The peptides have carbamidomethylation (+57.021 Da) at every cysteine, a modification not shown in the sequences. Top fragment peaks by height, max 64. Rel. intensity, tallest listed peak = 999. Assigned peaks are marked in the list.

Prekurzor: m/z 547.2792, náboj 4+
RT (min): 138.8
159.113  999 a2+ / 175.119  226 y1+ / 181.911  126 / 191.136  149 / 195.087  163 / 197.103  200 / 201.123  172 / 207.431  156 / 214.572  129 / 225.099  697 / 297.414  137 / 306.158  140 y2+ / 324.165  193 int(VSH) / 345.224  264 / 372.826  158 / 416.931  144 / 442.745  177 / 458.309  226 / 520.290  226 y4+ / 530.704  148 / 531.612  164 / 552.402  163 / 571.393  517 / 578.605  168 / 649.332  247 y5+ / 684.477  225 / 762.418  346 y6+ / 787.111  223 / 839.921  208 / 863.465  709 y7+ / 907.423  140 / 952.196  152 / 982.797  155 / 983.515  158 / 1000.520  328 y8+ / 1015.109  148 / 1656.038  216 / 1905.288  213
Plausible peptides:
1. SVSHVTEADLFHTIETLMR (confidence 90%)
Theoretical neutral mass: 2185.0838 Da; Error: +1.8 ppm; Explained intensity: 37%; Precursor neutral mass: 2185.088 Da

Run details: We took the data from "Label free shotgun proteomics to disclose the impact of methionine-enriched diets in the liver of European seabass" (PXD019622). The biological material was derived from Dicentrarchus labrax. Proteins were subjected to digestion with trypsin. These spectra were measured on Q Exactive.